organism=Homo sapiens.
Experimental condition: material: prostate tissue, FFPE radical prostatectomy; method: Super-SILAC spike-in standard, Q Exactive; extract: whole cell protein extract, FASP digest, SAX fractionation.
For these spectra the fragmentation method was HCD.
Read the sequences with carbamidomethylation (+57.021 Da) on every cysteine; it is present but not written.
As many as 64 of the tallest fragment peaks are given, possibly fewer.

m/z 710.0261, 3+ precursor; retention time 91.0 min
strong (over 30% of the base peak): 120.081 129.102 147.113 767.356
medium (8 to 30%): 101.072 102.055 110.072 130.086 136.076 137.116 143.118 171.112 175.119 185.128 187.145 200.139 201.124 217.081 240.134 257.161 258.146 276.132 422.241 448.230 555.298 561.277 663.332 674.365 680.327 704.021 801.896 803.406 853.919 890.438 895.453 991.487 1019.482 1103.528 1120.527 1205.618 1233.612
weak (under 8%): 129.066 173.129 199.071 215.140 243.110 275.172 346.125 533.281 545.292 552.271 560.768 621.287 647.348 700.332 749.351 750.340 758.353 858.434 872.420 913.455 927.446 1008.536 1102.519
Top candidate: RFQELESETLKSEEFQK
Assignment confidence: secure, 99%
PTMs: none | Theoretical neutral mass: 2127.0484 Da | Mass error: +3.8 ppm | Matched intensity: 76% | Organism: Homo sapiens | Observed mass: 2127.056 Da
What each peak is:
mz,ion
129.102,y1-H2O
767.356,y6
147.113,y1
120.081,imm F
803.406,b6
1233.612,b10
130.086,y1-NH3
895.453,y7
102.055,imm E
704.021,precursor-H2O^3
561.277,b4
1120.527,b9
1019.482,b8
674.365,b5
258.146,y2-NH3
101.072,imm Q
217.081,ES internal
890.438,b7
853.919,b14^2
422.241,y3
448.230,y7^2
187.145,TL-CO internal
257.161,y2-H2O
991.487,b16^2
663.332,y11^2
555.298,y9^2
680.327,y5
1205.618,a10
276.132,FQ internal
1103.528,b9-H2O isotope
1102.519,b9-H2O
927.446,b15^2
275.172,y2
346.125,ESE internal
199.071,ES-H2O internal
560.768,b9^2
872.420,b7-H2O
749.351,y6-H2O
1008.536,y8
215.140,TL internal
533.281,a4